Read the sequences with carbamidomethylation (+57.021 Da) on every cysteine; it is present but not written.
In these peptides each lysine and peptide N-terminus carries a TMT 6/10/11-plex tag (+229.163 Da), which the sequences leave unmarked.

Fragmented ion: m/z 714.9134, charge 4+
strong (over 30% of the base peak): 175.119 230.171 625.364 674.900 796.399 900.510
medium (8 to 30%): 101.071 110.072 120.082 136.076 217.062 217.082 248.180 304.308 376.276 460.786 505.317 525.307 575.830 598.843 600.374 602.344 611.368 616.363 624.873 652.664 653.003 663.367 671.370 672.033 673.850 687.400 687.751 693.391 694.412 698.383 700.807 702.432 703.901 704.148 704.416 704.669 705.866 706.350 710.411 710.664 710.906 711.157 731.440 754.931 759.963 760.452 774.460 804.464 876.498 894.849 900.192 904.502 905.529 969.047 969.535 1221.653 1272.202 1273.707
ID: FKGEETVVIGQGKPYVFDR [99%]
Modifications: only the fixed ones
Elemental formula: C124[13C]12H213N28[15N]3O35
Mass error: +3.2 ppm
Intensity explained: 50%
Backbone bonds with an ion: 10 of 18
From protein: Kinesin heavy chain isoform 5C (Kif5c, P56536)
Position in protein: 33-51
Protein's organism: Rattus norvegicus
Neutral mass: 2855.624 Da
Order not fixed by the main ion series: F1-E4, Q11-K13, P14-Y15, V16-D18
Peak assignments: 175.12 = y1, 674.90 = b8(2+), 625.36 = b7(2+), 230.17 = intact tag, 796.40 = y6, 687.75 = b13(3+), 698.38 = y10(2+), 525.31 = b5(2+), 575.83 = b6(2+), 731.44 = b9(2+), 460.79 = b4(2+), 894.85 = b18(3+), 804.46 = y12(2+), 904.50 = y14(2+), 710.66 = parent-17(4+), 710.41 = parent-18(4+), 754.93 = y11(2+), 136.08 = Imm-Y, 774.46 = b15(3+), 616.36 = b7-18(2+), 969.05 = y15(2+), 101.07 = Imm-Q, 120.08 = Imm-F, 759.96 = b10(2+)

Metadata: Sample organism: Rattus norvegicus. Experimental condition: material: adenohypophysis; multiplexed conditions: negative control and GnRH (gonadorelin) treated. Digestion was done with trypsin. The peptide ions were fragmented by HCD; the mass spectrometer was Q Exactive HF.